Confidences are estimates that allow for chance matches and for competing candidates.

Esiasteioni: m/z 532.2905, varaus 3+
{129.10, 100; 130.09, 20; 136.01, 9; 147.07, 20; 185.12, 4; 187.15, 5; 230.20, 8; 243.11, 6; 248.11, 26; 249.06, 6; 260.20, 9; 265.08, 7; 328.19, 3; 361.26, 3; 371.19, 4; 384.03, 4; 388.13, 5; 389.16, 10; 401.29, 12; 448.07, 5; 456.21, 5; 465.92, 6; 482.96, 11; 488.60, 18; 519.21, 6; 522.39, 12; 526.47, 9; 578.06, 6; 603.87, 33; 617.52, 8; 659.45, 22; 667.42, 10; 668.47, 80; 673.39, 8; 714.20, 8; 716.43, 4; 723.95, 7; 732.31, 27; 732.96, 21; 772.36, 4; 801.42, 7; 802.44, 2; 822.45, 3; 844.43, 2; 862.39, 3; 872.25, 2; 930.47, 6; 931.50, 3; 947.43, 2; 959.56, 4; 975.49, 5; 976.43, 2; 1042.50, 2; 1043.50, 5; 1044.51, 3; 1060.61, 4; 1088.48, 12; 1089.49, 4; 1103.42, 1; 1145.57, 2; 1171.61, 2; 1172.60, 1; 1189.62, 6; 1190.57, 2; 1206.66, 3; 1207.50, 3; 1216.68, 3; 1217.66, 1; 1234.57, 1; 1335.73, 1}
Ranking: {"MKEYLEGRNLITK": 0.99}
Modified residues: none
Monoisotopic mass: 1593.8549 Da
Mass error: -3.3 ppm
Explained intensity: 68%
Bonds covered: 9 of 12
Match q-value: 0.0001
Order not shown by the fragments: G7-L10
Fragment ions: {"y1": 147.07, "y2": 248.11, "y3": 361.26, "y7": 801.42, "y7^2": 401.29, "y8": 930.47, "y8^2": 465.92, "y9": 1043.50, "y9^2": 522.39, "y10": 1206.66, "y10^2": 603.87, "y11": 1335.73, "y11^2": 668.47, "y12^2": 732.31, "y12^3": 488.60, "b2": 260.20, "b3": 389.16, "b10": 1234.57, "b10^2": 617.52, "y1-H2O": 129.10, "y2-H2O": 230.20, "y10-NH3": 1189.62, "y11-H2O^2": 659.45, "b3-H2O": 371.19, "precursor-H2O^3": 526.47, "immonium Y": 136.01, "y7 M+1": 802.44, "y8 M+1": 931.50, "y9 M+1": 1044.51, "y10-NH3 M+1": 1190.57, "y10 M+1": 1207.50}

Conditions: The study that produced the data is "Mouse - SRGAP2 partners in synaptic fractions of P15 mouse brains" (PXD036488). Sample: Mus musculus. The study identifies proteins that form complexes with SRGAP2 in developing synapses. Cleavage enzyme: trypsin. The peptide ions were fragmented by HCD; the mass spectrometer was Orbitrap Fusion. Fragment m/z values are accurate only to about 0.5.